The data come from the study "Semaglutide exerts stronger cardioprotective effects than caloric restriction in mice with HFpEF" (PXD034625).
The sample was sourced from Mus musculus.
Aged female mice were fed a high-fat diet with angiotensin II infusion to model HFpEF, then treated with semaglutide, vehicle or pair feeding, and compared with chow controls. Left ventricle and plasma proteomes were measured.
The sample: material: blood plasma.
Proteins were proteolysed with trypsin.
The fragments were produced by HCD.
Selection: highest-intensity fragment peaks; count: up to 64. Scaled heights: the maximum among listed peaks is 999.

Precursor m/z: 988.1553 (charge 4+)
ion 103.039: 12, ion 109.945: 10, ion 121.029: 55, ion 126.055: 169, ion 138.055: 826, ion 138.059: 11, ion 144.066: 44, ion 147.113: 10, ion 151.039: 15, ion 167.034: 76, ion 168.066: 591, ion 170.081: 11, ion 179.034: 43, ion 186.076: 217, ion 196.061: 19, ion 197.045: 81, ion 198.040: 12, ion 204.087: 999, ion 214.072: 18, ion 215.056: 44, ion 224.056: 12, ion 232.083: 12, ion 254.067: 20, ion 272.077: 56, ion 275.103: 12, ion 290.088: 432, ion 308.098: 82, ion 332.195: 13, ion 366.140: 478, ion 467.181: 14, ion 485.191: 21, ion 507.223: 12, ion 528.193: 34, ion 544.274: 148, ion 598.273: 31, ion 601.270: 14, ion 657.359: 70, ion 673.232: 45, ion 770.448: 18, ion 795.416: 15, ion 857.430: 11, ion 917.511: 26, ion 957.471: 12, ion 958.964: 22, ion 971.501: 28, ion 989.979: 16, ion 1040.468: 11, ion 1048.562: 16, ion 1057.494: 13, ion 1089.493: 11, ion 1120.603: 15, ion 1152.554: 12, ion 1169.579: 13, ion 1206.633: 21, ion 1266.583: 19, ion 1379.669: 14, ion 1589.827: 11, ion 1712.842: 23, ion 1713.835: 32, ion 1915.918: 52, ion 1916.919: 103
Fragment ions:
147.113 → y(1) +K
332.195 → y(3) +QG
544.274 → y(5) +PD
657.359 → y(6) +L
770.448 → y(7) +I
917.511 → y(8) +F
1048.562 → y(9) +M
1206.633 → y(11) +SA
507.223 → b(5)
1169.579 → b(11)
1152.554 → b(11)-NH3
138.055 → oxonium HexNAc fragment
144.066 → oxonium HexNAc fragment
168.066 → oxonium HexNAc-2H2O
186.076 → oxonium HexNAc-H2O
204.087 → oxonium HexNAc
290.088 → oxonium NeuGc-H2O
308.098 → oxonium NeuGc
366.140 → oxonium HexHexNAc
528.193 → oxonium Hex2HexNAc
1712.842 → Y0
1915.918 → Y1
1713.835 → Y0 M+1
1916.919 → Y1 M+1
Proposed sequence: YTGN(HexNAc4Hex5NeuGc2)ASAMFILPDQGK
Estimated probability: 90%
Modifications: an N-glycan of composition HexNAc4Hex5NeuGc2 on N4; Calculated monoisotopic mass: 3948.5862 Da; Mass error: +1.5 ppm; Intensity explained: 81%; Cleavages seen: 8 of 15; Measured neutral mass: 3948.592 Da; Stretches of unproven order: Y1-A5, S6-A7, P12-D13, Q14-G15